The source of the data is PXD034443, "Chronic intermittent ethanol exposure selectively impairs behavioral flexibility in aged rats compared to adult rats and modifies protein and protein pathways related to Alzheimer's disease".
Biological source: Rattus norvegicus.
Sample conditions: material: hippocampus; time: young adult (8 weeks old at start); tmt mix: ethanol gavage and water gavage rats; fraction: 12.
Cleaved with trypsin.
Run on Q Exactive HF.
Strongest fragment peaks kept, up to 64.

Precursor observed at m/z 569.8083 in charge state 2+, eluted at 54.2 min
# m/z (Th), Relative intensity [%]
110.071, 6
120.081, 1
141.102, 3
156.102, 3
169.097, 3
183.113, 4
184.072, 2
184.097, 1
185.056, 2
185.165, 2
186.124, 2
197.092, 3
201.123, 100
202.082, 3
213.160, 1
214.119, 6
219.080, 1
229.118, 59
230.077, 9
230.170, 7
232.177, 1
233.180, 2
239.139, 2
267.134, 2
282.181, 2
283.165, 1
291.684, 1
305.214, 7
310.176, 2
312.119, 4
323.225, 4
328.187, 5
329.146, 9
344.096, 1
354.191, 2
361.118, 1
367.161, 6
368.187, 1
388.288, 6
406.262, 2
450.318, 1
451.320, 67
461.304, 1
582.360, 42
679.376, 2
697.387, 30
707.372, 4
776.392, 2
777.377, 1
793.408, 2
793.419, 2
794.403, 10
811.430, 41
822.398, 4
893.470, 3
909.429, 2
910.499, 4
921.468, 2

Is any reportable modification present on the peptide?
Yes, it bears a TMTpro tag on K7.

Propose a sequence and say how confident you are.
1. DLVNDMK[+304.2071]	0.98

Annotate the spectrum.
451.320 y1
582.360 y2
697.387 y3
811.430 y4
910.499 y5
229.118 b2
328.187 b3
679.376 y3-H2O
793.419 y4-H2O
794.403 y4-NH3
893.470 y5-NH3
310.176 b3-H2O
201.123 a2
185.165 internal-LV-CO
186.124 internal-VN-CO
202.082 internal-ND-CO
213.160 internal-LV
214.119 internal-VN
230.077 internal-ND
329.146 internal-VND
361.118 internal-NDM
305.214 tag ion

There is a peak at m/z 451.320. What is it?
m/z 451.320 is labelled y1, which refers to the last residue (K), charge 1+.

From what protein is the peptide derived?
Annexin A5 (Anxa5, P14668), residues 62 to 68.

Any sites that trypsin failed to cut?
None present.